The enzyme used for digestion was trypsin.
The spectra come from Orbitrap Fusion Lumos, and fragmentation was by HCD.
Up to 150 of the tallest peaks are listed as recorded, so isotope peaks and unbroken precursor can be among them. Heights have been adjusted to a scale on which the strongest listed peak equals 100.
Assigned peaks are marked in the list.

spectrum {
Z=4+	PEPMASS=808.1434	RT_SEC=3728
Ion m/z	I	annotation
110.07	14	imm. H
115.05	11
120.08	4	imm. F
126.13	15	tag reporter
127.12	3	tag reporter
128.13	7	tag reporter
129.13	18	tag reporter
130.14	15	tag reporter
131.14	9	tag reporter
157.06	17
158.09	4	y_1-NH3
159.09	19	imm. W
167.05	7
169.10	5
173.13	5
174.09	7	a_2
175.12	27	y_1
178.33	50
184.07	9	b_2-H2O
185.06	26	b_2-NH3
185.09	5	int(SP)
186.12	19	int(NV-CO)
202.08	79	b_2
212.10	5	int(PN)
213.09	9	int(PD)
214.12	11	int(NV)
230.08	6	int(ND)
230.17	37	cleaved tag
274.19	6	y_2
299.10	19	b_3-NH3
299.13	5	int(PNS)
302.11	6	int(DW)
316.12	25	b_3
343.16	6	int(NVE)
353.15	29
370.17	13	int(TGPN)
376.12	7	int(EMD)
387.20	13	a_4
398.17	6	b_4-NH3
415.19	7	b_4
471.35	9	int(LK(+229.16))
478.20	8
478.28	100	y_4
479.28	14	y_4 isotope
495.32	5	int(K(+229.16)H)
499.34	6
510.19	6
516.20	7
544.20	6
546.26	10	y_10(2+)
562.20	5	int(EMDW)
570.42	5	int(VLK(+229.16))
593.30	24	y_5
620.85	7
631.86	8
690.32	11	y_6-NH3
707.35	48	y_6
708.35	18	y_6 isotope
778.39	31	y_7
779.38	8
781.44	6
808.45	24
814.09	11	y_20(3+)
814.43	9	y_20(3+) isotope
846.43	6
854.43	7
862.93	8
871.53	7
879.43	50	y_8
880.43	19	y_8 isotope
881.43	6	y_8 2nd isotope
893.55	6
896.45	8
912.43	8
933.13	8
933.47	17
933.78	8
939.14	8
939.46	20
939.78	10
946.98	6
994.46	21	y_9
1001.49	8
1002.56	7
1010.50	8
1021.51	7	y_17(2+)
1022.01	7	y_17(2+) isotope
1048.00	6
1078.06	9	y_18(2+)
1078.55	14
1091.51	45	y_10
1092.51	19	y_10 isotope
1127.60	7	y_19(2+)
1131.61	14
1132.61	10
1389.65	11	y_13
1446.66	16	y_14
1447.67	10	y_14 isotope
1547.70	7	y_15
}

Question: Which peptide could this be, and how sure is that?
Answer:
1. SNNVEMDWVLK(+229.16)HTGPNSPDTANDGFVR (high)

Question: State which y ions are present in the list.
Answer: y1, y2, y4, y5, y6, y7, y8, y9, y10, y13, y14, y15, y17, y18, y19 and y20.

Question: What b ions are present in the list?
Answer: b2, b3 and b4.

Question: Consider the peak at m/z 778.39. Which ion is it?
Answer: m/z 778.39 = y_7; the last 7 residues (ANDGFVR), charge 1+.